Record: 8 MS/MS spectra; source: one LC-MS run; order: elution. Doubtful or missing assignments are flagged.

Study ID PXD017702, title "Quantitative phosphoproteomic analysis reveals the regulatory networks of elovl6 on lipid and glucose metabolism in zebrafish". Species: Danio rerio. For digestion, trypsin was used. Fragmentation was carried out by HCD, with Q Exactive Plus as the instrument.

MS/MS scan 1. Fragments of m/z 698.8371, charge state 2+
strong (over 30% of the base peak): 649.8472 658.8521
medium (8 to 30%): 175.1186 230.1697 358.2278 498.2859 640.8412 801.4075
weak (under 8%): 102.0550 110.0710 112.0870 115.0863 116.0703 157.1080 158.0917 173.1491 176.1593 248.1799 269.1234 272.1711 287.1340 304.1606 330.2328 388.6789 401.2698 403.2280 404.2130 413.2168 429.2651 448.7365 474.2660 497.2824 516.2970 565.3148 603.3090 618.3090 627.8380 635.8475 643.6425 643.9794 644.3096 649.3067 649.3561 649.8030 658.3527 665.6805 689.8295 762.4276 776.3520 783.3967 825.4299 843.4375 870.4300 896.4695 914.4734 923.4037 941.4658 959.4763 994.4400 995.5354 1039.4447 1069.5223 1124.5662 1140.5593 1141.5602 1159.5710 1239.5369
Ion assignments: {"y1": 175.1186, "y2": 304.1606, "y3": 403.2280, "y4": 474.2660, "y5": 603.3090, "y7": 801.4075, "y9": 1039.4447, "b1": 358.2278, "b2": 429.2651, "b6": 923.4037, "b7": 994.4400, "y1-H2O": 157.1080, "y1-NH3": 158.0917, "y2-NH3": 287.1340, "y7-H2O": 783.3967, "y8-H3PO4": 870.4300, "y9-H3PO4": 941.4658, "b3-H3PO4": 498.2859, "b5-H2O": 776.3520, "b6-H3PO4": 825.4299, "b7-H3PO4": 896.4695, "b8-H3PO4": 995.5354, "b9-H3PO4": 1124.5662, "a1": 330.2328, "a2": 401.2698, "parent-H3PO4++": 649.8472, "parent-H2O++": 689.8295, "E immonium": 102.0550, "R-NH3 immonium": 112.0870, "whole tag": 230.1697}
Possible identities:
- [TMT6plex]-QAS[Phospho]PTEAVER | 0.99

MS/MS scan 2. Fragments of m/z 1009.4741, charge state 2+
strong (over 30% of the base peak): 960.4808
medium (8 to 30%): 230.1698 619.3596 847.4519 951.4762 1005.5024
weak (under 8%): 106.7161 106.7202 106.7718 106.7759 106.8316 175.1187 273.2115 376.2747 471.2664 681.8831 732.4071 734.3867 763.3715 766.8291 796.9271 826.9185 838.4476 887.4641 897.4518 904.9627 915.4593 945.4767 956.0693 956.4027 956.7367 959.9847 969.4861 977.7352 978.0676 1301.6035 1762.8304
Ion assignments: {"y1": 376.2747, "y4": 619.3596, "y5": 734.3867, "y8": 1005.5024, "y9++": 681.8831, "y10++": 732.4071, "y11++": 796.9271, "y12++": 847.4519, "y13++": 904.9627, "y12-H2O++": 838.4476, "b6-H3PO4": 915.4593, "b10-H3PO4": 1301.6035, "parent-H3PO4++": 960.4808, "whole tag": 230.1698}
Possible identities:
- [Acetyl]-S[Phospho]DTETK[TMT6plex]PSSDGGEK[TMT6plex] | 0.95
- [Acetyl]-SDT[Phospho]ETK[TMT6plex]PSSDGGEK[TMT6plex] | 0.05
Positional isomers that this scan does not fully resolve.

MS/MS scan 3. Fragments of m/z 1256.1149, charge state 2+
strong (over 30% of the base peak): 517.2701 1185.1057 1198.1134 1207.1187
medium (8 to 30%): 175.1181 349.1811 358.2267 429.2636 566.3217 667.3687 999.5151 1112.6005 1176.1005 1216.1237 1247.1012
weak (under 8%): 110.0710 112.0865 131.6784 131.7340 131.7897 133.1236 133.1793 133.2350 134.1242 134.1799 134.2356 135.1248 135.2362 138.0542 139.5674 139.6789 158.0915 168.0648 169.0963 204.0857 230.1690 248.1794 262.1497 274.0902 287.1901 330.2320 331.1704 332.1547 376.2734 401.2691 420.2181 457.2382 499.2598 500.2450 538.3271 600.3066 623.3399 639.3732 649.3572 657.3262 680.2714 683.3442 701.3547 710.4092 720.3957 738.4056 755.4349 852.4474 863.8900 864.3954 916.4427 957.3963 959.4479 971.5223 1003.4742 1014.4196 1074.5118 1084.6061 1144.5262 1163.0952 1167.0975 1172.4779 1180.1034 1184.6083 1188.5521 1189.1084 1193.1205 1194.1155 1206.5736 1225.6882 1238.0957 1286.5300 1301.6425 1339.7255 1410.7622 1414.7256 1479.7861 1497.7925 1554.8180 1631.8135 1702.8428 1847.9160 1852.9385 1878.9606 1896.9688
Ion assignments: {"y1": 175.1181, "y2": 262.1497, "y3": 349.1811, "y4": 420.2181, "y5": 517.2701, "y9": 957.3963, "y10": 1014.4196, "y12": 1172.4779, "y13": 1286.5300, "b1": 287.1901, "b2": 358.2267, "b3": 429.2636, "b4": 566.3217, "b5": 667.3687, "b6": 738.4056, "b7": 852.4474, "b8": 999.5151, "b9": 1112.6005, "b10": 1225.6882, "b11": 1339.7255, "b12": 1410.7622, "b13": 1497.7925, "b14": 1554.8180, "y1-NH3": 158.0915, "y3-H2O": 331.1704, "y3-NH3": 332.1547, "y5-H2O": 499.2598, "y5-NH3": 500.2450, "y6-H3PO4": 600.3066, "y6-H2O": 680.2714, "y7-H3PO4": 701.3547, "y10-H3PO4": 916.4427, "y11-H3PO4": 1003.4742, "y12-H3PO4": 1074.5118, "y13-H3PO4": 1188.5521, "y14-H3PO4": 1301.6425, "y15-H3PO4": 1414.7256, "y19-H3PO4": 1847.9160, "b5-H2O": 649.3572, "b6-H2O": 720.3957, "b13-H2O": 1479.7861, "b18-H3PO4": 1896.9688, "a2": 330.2320, "a3": 401.2691, "a4": 538.3271, "a5": 639.3732, "a6": 710.4092, "a8": 971.5223, "a9": 1084.6061, "parent-H3PO4++": 1207.1187, "parent-H2O++": 1247.1012, "internal PA": 169.0963, "H immonium": 110.0710, "R-NH3 immonium": 112.0865, "whole tag": 230.1690}
Possible identities:
- [TMT6plex]-GAAHTANFLLNASGGTTT[Phospho]PASSR | 0.99

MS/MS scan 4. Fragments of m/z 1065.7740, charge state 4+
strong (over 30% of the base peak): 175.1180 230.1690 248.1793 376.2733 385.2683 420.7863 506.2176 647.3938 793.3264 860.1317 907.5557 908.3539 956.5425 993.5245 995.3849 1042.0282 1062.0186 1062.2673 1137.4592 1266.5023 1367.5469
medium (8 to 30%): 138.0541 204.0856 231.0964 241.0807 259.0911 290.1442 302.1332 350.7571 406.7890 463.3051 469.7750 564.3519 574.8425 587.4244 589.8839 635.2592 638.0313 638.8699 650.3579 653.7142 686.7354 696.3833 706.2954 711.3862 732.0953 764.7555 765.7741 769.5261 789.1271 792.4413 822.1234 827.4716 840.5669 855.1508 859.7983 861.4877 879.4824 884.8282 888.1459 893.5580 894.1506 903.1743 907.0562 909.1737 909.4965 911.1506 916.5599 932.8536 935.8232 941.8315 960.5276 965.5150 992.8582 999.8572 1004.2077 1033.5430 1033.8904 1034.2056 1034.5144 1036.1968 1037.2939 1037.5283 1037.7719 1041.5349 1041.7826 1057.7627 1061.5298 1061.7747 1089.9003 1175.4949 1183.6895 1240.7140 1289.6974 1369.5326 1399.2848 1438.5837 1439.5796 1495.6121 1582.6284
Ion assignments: {"y1": 175.1180, "y2": 290.1442, "y4": 506.2176, "y5": 635.2592, "y6": 706.2954, "y7": 793.3264, "y8": 908.3539, "y9": 995.3849, "y11": 1137.4592, "y12": 1266.5023, "y13": 1367.5469, "y14": 1438.5837, "y15": 1495.6121, "y16": 1582.6284, "b1": 587.4244, "b2++": 350.7571, "b4++": 469.7750, "b6++": 574.8425, "b7++": 638.8699, "b8++": 696.3833, "b10++": 956.5425, "b10+++": 638.0313, "b17+++": 859.7983, "b3-H3PO4": 769.5261, "b3-H3PO4++": 385.2683, "b4-H3PO4": 840.5669, "b4-H3PO4++": 420.7863, "b7-H3PO4++": 589.8839, "b8-H3PO4++": 647.3938, "b10-H3PO4++": 907.5557, "internal TE": 231.0964, "internal ATE": 302.1332, "whole tag": 230.1690, "y14 isotope": 1439.5796}
Possible identities:
- [TMT6plex]-K[TMT6plex]LS[Phospho]APLQDYK[TMT6plex]PPANTANTSGATEAASDSAESEDR | 0.99

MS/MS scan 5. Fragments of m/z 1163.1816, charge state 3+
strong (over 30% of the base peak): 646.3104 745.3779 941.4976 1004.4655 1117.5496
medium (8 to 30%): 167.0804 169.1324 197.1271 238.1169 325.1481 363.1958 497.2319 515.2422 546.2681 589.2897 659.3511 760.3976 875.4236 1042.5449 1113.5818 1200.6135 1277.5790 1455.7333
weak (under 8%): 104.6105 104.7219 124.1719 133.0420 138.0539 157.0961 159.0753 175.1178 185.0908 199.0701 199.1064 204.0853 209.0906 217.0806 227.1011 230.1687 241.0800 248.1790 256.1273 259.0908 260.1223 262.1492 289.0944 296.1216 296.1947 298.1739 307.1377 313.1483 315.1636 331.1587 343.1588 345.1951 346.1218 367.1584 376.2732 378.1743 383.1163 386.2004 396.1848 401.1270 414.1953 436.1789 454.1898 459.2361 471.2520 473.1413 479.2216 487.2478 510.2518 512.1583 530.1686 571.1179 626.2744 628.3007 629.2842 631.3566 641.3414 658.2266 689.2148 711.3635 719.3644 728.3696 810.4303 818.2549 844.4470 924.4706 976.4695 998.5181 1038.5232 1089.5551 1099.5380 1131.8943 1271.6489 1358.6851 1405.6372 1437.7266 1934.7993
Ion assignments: {"y1": 175.1178, "y2": 262.1492, "y3": 363.1958, "y5": 589.2897, "y6": 646.3104, "y7": 745.3779, "y8": 844.4470, "y9": 941.4976, "y9++": 471.2520, "y10": 1042.5449, "y11": 1113.5818, "y12": 1200.6135, "y13": 1271.6489, "y14": 1358.6851, "y15": 1455.7333, "y15++": 728.3696, "b1": 345.1951, "b2": 459.2361, "b3": 546.2681, "b4": 659.3511, "b5": 760.3976, "b6": 875.4236, "b7": 1004.4655, "b8": 1117.5496, "b9": 1277.5790, "b10": 1405.6372, "y6-H2O": 628.3007, "y6-NH3": 629.2842, "y9-NH3": 924.4706, "y15-H2O": 1437.7266, "y15-H2O++": 719.3644, "b4-H2O": 641.3414, "b8-H2O": 1099.5380, "b15-H3PO4": 1934.7993, "a4": 631.3566, "a7": 976.4695, "a8": 1089.5551, "internal VG": 157.0961, "internal SA": 159.0753, "internal PS-H2O": 167.0804, "internal PV-CO": 169.1324, "internal PS": 185.0908, "internal PV": 197.1271, "internal TD-H2O": 199.0701, "internal TP": 199.1064, "internal EP-H2O": 209.0906, "internal TD": 217.0806, "internal EP": 227.1011, "internal PSA-H2O": 238.1169, "internal EE-H2O": 241.0800, "internal PSA": 256.1273, "internal EE": 259.0908, "internal SAT": 260.1223, "internal C[Carbamidomethyl]Q": 289.0944, "internal PVV": 296.1947, "internal TPV": 298.1739, "internal NSI": 315.1636, "internal ASAT": 331.1587, "internal PSAS": 343.1588, "internal TDE": 346.1218, "internal PSASA": 414.1953, "internal PSASAT": 515.2422, "C(cam) immonium": 133.0420, "whole tag": 230.1687}
Possible identities:
- [TMT6plex]-DNSITDEIC[Carbamidomethyl]QSDS[Phospho]EEPSASATPVVGPETSR | 0.50
- [TMT6plex]-DNSITDEIC[Carbamidomethyl]QS[Phospho]DSEEPSASATPVVGPETSR | 0.45
Positional isomers that this scan does not fully resolve.

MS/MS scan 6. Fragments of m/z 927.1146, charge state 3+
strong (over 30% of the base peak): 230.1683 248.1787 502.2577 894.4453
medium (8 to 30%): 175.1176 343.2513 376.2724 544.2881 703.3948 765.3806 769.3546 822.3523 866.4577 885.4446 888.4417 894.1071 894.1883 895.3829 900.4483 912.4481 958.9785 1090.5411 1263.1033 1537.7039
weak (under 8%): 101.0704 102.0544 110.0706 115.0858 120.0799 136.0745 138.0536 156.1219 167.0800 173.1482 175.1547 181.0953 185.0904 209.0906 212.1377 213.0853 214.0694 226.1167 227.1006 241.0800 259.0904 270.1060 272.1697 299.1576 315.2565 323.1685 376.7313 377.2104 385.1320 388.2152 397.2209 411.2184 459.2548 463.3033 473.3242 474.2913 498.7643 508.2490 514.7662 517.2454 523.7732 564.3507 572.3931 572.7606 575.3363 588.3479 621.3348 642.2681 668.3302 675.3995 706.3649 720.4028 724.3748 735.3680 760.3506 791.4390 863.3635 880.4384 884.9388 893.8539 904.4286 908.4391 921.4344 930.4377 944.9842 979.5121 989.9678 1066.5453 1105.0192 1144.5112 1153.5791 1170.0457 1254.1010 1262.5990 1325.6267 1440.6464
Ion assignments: {"y1": 175.1176, "y4": 502.2577, "y7": 863.3635, "b1": 343.2513, "b2": 474.2913, "b3": 575.3363, "b4": 703.3948, "b5": 866.4577, "b11++": 885.4446, "b12++": 958.9785, "y6-H3PO4": 668.3302, "y7-H3PO4": 765.3806, "y8-H3PO4": 912.4481, "y14-H3PO4++": 908.4391, "y15-H3PO4++": 989.9678, "y17-H2O++": 1144.5112, "y18-H3PO4++": 1170.0457, "b15-H3PO4++": 1090.5411, "b18-H3PO4++": 1254.1010, "a1": 315.2565, "a4": 675.3995, "parent-H3PO4+++": 894.4453, "parent-NH3+++": 921.4344, "internal PS-H2O": 167.0800, "internal PS": 185.0904, "internal PSSC[Carbamidomethyl]K[TMT6plex]D": 904.4286, "Q immonium": 101.0704, "E immonium": 102.0544, "F immonium": 120.0799, "Y immonium": 136.0745, "whole tag": 230.1683}
Possible identities:
- [TMT6plex]-LMTQYPSSC[Carbamidomethyl]K[TMT6plex]DFPPS[Phospho]PTER | 0.99

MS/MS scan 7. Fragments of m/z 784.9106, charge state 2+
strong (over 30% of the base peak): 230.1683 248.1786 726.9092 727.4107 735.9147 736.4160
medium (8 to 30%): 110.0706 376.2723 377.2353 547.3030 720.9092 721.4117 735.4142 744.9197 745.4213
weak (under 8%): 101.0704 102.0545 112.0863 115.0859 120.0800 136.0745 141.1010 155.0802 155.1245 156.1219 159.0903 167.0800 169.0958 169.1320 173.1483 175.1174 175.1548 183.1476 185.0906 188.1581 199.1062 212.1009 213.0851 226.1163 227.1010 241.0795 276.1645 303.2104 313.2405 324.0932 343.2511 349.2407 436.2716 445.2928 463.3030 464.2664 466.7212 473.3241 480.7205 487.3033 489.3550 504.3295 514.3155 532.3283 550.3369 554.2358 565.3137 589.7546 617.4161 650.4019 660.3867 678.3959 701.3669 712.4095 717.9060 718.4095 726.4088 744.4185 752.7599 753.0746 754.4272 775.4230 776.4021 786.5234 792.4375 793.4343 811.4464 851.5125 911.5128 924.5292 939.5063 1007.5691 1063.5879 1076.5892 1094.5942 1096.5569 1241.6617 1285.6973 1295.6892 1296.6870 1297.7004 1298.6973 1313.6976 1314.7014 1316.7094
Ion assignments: {"y1": 376.2723, "y2": 463.3030, "b1": 377.2353, "b2": 464.2664, "b3": 565.3137, "b4": 678.3959, "b5": 735.4142, "b6": 792.4375, "b7": 939.5063, "y2-H2O": 445.2928, "y3-H3PO4": 532.3283, "y5-H3PO4": 736.4160, "y6-H3PO4": 793.4343, "y8-H3PO4": 1007.5691, "y9-H3PO4": 1094.5942, "b3-H2O": 547.3030, "b4-H2O": 660.3867, "a1": 349.2407, "a2": 436.2716, "a4": 650.4019, "a7": 911.5128, "parent-H3PO4++": 735.9147, "F immonium": 120.0800, "whole tag": 230.1683}
Possible identities:
- [TMT6plex]-FSTIGGFS[Phospho]SK[TMT6plex] | 0.90
- [TMT6plex]-FSTIGGFSS[Phospho]K[TMT6plex] | 0.10
Positional isomers that this scan does not fully resolve.

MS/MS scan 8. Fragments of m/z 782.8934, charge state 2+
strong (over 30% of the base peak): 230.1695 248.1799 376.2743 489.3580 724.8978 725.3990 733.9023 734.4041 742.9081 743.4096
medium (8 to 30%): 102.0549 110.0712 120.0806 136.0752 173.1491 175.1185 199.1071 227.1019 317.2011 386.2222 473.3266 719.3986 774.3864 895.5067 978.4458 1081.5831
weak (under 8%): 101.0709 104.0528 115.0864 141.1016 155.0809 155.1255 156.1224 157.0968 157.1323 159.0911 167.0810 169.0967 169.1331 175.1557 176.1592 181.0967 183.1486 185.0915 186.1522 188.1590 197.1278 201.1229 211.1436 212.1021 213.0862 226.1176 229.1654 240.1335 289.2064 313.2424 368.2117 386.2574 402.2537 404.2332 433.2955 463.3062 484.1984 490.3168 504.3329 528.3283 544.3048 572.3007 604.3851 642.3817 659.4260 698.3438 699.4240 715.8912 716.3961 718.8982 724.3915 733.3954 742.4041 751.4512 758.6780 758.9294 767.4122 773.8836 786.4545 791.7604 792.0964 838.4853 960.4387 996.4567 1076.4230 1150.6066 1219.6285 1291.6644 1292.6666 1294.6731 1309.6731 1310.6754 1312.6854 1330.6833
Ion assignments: {"y1": 376.2743, "y2": 489.3580, "y3": 604.3851, "y4": 751.4512, "y5": 838.4853, "y6": 895.5067, "y7": 1081.5831, "b1": 317.2011, "b2": 484.1984, "b7": 1076.4230, "y8-H3PO4": 1150.6066, "b2-H3PO4": 386.2222, "b3-H3PO4": 572.3007, "b7-H3PO4": 978.4458, "a1": 289.2064, "parent-H3PO4++": 733.9023, "parent-H2O++": 773.8836, "F immonium": 120.0806, "W immonium": 159.0911, "whole tag": 230.1695, "parent-H3PO4++ isotope": 734.4041, "parent-H2O++ isotope": 774.3864}
Possible identities:
- [TMT6plex]-SS[Phospho]WGSFDLK[TMT6plex] | 0.99